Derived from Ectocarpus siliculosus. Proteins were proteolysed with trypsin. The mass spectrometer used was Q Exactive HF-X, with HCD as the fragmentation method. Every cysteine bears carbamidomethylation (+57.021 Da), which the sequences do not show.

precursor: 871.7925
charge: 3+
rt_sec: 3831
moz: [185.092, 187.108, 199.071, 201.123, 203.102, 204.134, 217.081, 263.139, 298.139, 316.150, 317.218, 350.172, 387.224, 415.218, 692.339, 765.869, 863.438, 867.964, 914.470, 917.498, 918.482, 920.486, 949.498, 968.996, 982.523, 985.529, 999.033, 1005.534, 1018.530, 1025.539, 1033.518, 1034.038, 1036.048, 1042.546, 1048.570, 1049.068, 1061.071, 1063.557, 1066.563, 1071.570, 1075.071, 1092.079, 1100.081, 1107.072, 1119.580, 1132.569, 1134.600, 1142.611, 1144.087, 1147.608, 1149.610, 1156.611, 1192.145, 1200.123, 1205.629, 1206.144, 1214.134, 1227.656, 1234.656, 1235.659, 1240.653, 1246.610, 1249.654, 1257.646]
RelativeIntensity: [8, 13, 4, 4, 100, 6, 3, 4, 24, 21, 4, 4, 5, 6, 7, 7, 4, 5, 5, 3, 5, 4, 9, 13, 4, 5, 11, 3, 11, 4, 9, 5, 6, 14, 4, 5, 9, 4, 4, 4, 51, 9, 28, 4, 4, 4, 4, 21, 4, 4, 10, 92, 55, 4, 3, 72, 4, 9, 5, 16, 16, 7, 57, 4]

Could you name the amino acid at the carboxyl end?
P, that is, proline.

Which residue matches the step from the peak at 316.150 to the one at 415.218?
The spacing comes out at 99.068. That corresponds to valine (V), residue mass 99.068.

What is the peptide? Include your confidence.
VSEVGATNRPIQELNGRDVLYVSP
Est. probability: 99%

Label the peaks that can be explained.
203.102 = y2, 1005.534 = y9, 1119.580 = y10, 985.529 = y17^2, 1036.048 = y18^2, 1071.570 = y19^2, 1100.081 = y20^2, 1149.610 = y21^2, 1214.134 = y22^2, 1257.646 = y23^2, 187.108 = b2, 316.150 = b3, 415.218 = b4, 914.470 = b9, 968.996 = b18^2, 1018.530 = b19^2, 1075.071 = b20^2, 1156.611 = b21^2, 1206.144 = b22^2, 1249.654 = b23^2, 185.092 = y2-H2O, 1205.629 = y22-NH3^2, 298.139 = b3-H2O, 1234.656 = b12-H2O, 1066.563 = b20-NH3^2, 1147.608 = b21-H2O^2, 1240.653 = b23-H2O^2, 387.224 = a4, 199.071 = internal SE-H2O, 217.081 = internal SE, 263.139 = internal YV, 350.172 = internal YVS